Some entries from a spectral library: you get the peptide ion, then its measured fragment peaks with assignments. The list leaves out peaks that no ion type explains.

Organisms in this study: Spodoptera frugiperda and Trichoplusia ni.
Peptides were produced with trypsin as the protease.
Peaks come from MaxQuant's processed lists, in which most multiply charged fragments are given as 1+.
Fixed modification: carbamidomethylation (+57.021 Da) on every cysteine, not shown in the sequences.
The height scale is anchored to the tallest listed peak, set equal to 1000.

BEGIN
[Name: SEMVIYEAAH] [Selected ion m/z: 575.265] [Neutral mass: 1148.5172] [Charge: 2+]
peak_mz,I(rel),Ion
110.072,598,imm. H
136.076,259,imm. Y
156.077,795,y1
189.087,514,a2
199.071,35,b2-H2O
217.082,1000,b2
227.114,255,y2
298.150,188,y3
348.122,312,b3
364.150,142,internal-YEA
406.196,73,internal-IYE
427.193,102,y4
435.188,79,internal-YEAA
477.233,47,internal-IYEA
572.241,36,y5-H2O
590.256,228,y5
703.338,209,y6
802.405,71,y7
END
Reliability: 99%

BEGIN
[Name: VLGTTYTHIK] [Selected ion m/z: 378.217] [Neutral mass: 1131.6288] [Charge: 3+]
peak_mz,I(rel),Ion
110.072,650,imm. H
129.102,476,y1-H2O
130.086,426,y1-NH3
136.076,408,imm. Y
147.113,544,y1
185.165,1000,a2
213.160,177,b2
260.197,185,y2
352.198,140,internal-THI
397.256,208,y3
402.178,196,internal-YTH
498.303,316,y4
503.223,122,internal-TYTH
515.263,54,internal-YTHI
643.360,65,y5-H2O
661.369,303,y5
744.405,97,y6-H2O
762.412,305,y6
902.472,118,y8-H2O
920.483,97,y8
END
Reliability: 99%

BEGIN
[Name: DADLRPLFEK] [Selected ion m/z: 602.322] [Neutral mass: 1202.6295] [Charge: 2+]
peak_mz,I(rel),Ion
112.087,57,imm. R-NH3
120.081,917,imm. F
129.102,1000,y1-H2O
130.086,893,y1-NH3
147.113,958,y1
159.077,639,a2
183.149,152,internal-PL-CO
187.072,297,b2
201.123,176,internal-DL-CO
211.144,138,internal-PL
229.118,70,internal-DL
258.145,530,y2-H2O
270.192,97,internal-LR
276.156,220,y2
302.098,227,b3
358.213,48,internal-PLF
423.224,180,y3
456.257,46,internal-ADLR
480.330,109,internal-LRPL
487.256,63,internal-PLFE
571.282,280,b5
633.361,182,y5
668.337,59,b6
753.427,297,a7
772.440,50,y6-NH3
781.421,417,b7
789.462,105,y6
884.541,44,y7-H2O
900.495,395,a8
902.547,795,y7
928.489,405,b8
1017.573,197,y8
1029.536,327,a9
1057.531,306,b9
1088.610,122,y9
END
Reliability: 99%